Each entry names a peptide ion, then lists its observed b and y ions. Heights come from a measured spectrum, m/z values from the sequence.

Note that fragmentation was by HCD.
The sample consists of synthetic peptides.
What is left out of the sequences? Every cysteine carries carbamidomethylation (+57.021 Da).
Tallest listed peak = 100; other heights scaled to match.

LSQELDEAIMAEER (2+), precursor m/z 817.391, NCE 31
175.119	18	y1+
201.123	7	b2+
304.162	25	y2+
329.182	7	b3+
433.204	14	y3+
458.225	26	b4+
504.241	26	y4+
571.309	3	b5+
635.282	59	y5+
653.303	2	y11++
686.336	3	b6+
748.366	42	y6+
815.378	1	b7+
819.403	51	y7+
886.415	4	b8+
948.445	50	y8+
1063.472	100	y9+
1176.557	68	y10+
1305.599	47	y11+
1433.658	5	y12+
1520.690	6	y13+

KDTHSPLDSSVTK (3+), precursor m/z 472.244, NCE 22
147.113	7	y1+
173.092	2	b3++
241.622	7	b4++
248.160	7	y2+
285.138	35	b5++
318.664	4	y6++
333.664	4	b6++
390.206	23	b7++
423.732	100	y8++
434.261	3	y4+
447.719	16	b8++
467.248	58	y9++
482.236	24	b4+
521.293	13	y5+
534.751	5	b10++
535.777	2	y10++
569.268	35	b5+
584.286	4	b11++
586.301	8	y11++
634.810	17	b12++
636.320	36	y6+
643.815	33	y12++
749.404	12	y7+
846.457	36	y8+
933.489	4	y9+

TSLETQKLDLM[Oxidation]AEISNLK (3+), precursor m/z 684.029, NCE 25
147.113	4	y1+
189.087	27	b2+
260.197	2	y2+
302.171	6	b3+
374.240	3	y3+
431.214	13	b4+
461.272	9	y4+
508.767	6	b9++
517.781	10	y9++
532.261	3	b5+
565.309	4	b10++
574.356	18	y5+
631.837	1	y11++
638.826	10	b11++
660.320	3	b6+
674.345	7	b12++
695.884	19	y12++
703.398	20	y6+
738.866	6	b13++
759.913	14	y13++
774.436	43	y7+
788.415	1	b7+
810.437	100	y14++
874.959	93	y15++
901.499	4	b8+
921.471	15	y8+
931.501	77	y16++
975.017	12	y17++
1016.526	16	b9+
1034.555	7	y9+
1129.610	8	b10+
1149.582	9	y10+
1262.666	5	y11+

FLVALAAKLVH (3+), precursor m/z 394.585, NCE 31
156.077	100	y1+
255.145	23	y2+
261.160	20	b2+
319.703	31	y6++
368.229	16	y3+
376.245	42	y7++
411.763	41	y8++
461.298	25	y9++
496.324	12	y4+
567.361	33	y5+
638.398	59	y6+
751.482	27	y7+
822.520	23	y8+